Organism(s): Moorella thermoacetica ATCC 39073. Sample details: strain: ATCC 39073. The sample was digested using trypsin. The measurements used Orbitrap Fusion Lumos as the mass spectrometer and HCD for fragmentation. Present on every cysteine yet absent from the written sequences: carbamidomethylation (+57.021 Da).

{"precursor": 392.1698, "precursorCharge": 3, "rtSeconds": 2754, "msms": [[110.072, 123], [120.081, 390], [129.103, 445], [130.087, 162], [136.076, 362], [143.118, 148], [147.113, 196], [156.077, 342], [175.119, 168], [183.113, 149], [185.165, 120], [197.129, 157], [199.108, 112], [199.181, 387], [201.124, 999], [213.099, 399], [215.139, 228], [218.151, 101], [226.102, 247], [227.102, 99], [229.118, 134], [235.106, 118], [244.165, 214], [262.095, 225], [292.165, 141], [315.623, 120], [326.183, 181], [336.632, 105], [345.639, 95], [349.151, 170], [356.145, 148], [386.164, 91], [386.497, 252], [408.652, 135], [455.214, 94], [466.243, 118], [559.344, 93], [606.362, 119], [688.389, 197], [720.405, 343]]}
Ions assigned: nothing assigned
Best hit: unidentified